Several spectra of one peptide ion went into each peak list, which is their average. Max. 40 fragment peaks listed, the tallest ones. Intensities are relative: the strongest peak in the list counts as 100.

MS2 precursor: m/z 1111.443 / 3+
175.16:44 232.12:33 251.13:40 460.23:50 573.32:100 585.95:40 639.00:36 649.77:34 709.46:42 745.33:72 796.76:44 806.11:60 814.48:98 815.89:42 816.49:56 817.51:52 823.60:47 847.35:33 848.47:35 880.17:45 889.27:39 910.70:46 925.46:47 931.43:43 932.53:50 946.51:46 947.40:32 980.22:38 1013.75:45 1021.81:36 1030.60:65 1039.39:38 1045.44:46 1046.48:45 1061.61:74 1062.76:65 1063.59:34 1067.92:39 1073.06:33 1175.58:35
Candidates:
1. LHDDHNDVDNASEGGS(+79.97)MANDLNDAGDINNGR, 55%
2. LHDDHNDVDNAS(+79.97)EGGSMANDLNDAGDINNGR, 45%
The fragments leave the site open.
Peak identities under the best match:
  175.16 y1
  232.12 y2
  251.13 b2
  460.23 y4
  573.32 y5
  745.33 y7
  816.49 y8
  823.60 b16-H3PO4 2+
  847.35 b7
  931.43 y9
  946.51 b8
  947.40 b8 13C
  1030.60 b19 2+ or y21-H3PO4 2+
  1045.44 y10
  1175.58 b10

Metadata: The sample originates from Zea mays. Spectra were acquired by HCD fragmentation. MS2 resolution: low (0.5 m/z tolerance).